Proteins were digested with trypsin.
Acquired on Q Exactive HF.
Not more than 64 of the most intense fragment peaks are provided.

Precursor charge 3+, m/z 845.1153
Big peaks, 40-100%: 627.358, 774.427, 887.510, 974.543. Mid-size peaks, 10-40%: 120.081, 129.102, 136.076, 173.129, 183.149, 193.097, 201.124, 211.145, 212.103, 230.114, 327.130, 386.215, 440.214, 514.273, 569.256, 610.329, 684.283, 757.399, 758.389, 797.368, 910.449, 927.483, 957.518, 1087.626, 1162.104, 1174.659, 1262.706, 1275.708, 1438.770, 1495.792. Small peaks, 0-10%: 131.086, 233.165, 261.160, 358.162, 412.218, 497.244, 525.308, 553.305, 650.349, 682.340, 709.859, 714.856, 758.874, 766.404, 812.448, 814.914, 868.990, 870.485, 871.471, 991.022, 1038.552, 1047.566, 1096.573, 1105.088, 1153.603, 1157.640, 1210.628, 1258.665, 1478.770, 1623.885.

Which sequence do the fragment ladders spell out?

With m/z 845.1153 and charge 3+, the precursor has a neutral mass of 2532.324 Da.

y series | from C-terminus | start H2O + H+ (19.018):
y2 230.114: +211.096 = perhaps N + P (order unknown)
y3 386.215: +156.101 = R
y4 514.273: +128.058 = Q
y5 627.358: +113.085 = L/I
y6 774.427: +147.069 = F
y7 887.510: +113.083 = L/I
y8 974.543: +87.033 = S
y9 1087.626: +113.083 = L/I
y10 1174.659: +87.033 = S
y11 1275.708: +101.049 = T
y12 1438.770: +163.062 = Y
y13 1495.792: +57.022 = G
y14 1623.885: +128.093 = K
Between the last y ion and the whole peptide (MH+): 909.45 = residues not identified by this step

Start at 1.007 (a proton) and follow the b series from the N-terminus:
b2 211.145: +210.138 = perhaps L/I + P (order unknown)
b4 440.214: +229.069 = perhaps D + N (order unknown)
b6 682.340: +242.126 = perhaps E + L/I, or K + N (order unknown)
b7 797.368: +115.028 = D
b8 910.449: +113.081 = L/I
b9 1038.552: +128.103 = K

Together the steps give <210.138><229.069><242.126>DLKGYTSLSLFLQR<211.096>, with each open stretch written as its mass. I and L are not distinguished.

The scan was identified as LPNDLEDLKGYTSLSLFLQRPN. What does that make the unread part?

210.138 Da is LP, whose residues add up to 210.137.
229.069 Da is ND, whose residues add up to 229.070.
242.126 Da is LE, whose residues add up to 242.127.
211.096 Da is PN, whose residues add up to 211.096.
The peptide's calculated mass is 2532.322 Da.

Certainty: high
Explained peaks: 120.081: F immonium; 136.076: Y immonium; 173.129: int SL-CO; 183.149: a2; 201.124: int SL; 211.145: b2; 212.103: y2-H2O; 230.114: y2; 233.165: int LF-CO; 261.160: int LF; 327.130: int PND; 358.162: int DLE; 386.215: y3; 412.218: a4; 440.214: b4; 497.244: y4-NH3; 514.273: y4; 569.256: int PNDLE; 610.329: y5-NH3; 627.358: y5; 682.340: b6; 684.283: int PNDLED; 714.856: b13-H2O 2+; 757.399: y6-NH3; 774.427: y6; 797.368: b7; 812.448: y14 2+; 814.914: b15-H2O 2+; 868.990: y15 2+; 870.485: y7-NH3; 887.510: y7; 910.449: b8; 957.518: y8-NH3; 974.543: y8; 991.022: y17 2+; 1038.552: b9; 1047.566: y18 2+; 1087.626: y9; 1096.573: y19-NH3 2+; 1105.088: y19 2+; 1157.640: y10-NH3; 1162.104: y20 2+; 1174.659: y10; 1210.628: y21 2+; 1275.708: y11; 1438.770: y12; 1478.770: y13-NH3; 1495.792: y13; 1623.885: y14